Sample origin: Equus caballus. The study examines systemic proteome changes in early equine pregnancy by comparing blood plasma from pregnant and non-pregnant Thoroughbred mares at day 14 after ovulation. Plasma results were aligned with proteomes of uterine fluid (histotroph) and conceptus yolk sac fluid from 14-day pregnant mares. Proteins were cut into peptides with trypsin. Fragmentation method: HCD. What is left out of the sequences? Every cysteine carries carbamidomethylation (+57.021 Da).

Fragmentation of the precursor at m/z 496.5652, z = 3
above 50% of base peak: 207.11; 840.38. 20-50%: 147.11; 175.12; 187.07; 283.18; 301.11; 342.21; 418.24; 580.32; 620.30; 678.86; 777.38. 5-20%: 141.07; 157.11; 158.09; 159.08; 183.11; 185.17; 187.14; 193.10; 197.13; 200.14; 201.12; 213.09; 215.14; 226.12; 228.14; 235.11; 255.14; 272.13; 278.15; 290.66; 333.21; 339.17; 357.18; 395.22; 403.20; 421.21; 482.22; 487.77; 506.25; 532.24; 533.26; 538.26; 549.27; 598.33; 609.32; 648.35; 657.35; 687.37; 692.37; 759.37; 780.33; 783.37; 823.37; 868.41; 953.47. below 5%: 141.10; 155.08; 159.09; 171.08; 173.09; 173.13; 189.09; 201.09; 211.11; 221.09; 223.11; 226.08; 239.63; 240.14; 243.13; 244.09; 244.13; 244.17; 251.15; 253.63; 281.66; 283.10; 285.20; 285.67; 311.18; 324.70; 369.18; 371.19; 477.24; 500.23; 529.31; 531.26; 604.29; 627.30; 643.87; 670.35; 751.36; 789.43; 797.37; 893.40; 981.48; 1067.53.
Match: AYGENIGYSDKDR [0.99]
Modifications: none; Chemical formula: C63H94N18O24; Precursor error: +3.3 ppm; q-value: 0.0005; Stretches of unproven order: A1-Y2, G3-N5, K11-D12
Peak annotations: 840.38 [y7] | 207.11 [a2] | 175.12 [y1] | 301.11 [int. GEN] | 418.24 [y3] | 620.30 [y5] | 339.17 [int. ENI-H2O] | 783.37 [y6] | 953.47 [y8] | 421.21 [int. IGYS] | 533.26 [y4] | 272.13 [y2-H2O] | 357.18 [int. ENI] | 235.11 [b2] | 823.37 [y7-NH3] | 158.09 [y1-NH3] | 157.11 [y1-H2O] | 477.24 [y8^2] | 283.10 [int. GEN-H2O]